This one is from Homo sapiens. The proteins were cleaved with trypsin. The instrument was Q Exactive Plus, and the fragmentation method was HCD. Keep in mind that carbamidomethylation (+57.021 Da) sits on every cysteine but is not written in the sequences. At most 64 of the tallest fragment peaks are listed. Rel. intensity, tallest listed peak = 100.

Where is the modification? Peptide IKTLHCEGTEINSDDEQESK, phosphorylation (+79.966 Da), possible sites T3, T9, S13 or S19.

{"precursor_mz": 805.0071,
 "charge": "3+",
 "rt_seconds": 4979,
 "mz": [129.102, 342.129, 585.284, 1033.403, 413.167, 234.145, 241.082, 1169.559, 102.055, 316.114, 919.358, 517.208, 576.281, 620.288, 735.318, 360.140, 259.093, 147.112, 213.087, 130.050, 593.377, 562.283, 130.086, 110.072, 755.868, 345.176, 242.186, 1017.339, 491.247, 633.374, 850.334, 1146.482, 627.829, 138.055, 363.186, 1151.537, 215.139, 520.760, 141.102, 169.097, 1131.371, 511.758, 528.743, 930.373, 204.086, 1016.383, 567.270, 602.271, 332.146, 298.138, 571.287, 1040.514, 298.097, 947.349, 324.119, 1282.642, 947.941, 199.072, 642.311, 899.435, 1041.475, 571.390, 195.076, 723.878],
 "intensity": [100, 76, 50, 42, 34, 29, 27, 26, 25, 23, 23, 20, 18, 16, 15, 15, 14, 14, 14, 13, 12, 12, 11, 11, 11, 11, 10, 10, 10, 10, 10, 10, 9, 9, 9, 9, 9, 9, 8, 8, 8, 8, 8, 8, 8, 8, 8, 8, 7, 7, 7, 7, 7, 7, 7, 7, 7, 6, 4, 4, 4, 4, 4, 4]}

The position is S13, as in IKTLHCEGTEINS[Phospho]DDEQESK. On the basis of b10(2+) at 585.284, y8 at 1017.339 and b10 at 1169.559, the site that fits is S13, not T9. Checked against y2 at 234.145, y5 at 620.288 and y6 at 735.318: S13 fits, no fit for S19. There is a fit between b10(2+) at 585.284, b5 at 593.377 and b10 at 1169.559 and S13, and none between b10(2+) at 585.284, b5 at 593.377 and b10 at 1169.559 and T3.

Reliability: fairly confident
Assignments: y1-18 at 129.10, b10(2+) at 585.28, y9-98 at 1033.40, y2 at 234.15, b10 at 1169.56, imm(E) at 102.06, y8-98 at 919.36, y9-98(2+) at 517.21, b10-18(2+) at 576.28, y5 at 620.29, y6 at 735.32, y1 at 147.11, b5 at 593.38, y1-17 at 130.09, imm(H) at 110.07, y3-18 at 345.18, b2 at 242.19, y8 at 1017.34, y4 at 491.25, y7 at 850.33, y10-98 at 1146.48, y3 at 363.19, b10-18 at 1151.54, int TL at 215.14, b9(2+) at 520.76, y9 at 1131.37, b9-18(2+) at 511.76, y16-98(2+) at 930.37, y5-18 at 602.27, b9 at 1040.51, int HC at 298.10, b11 at 1282.64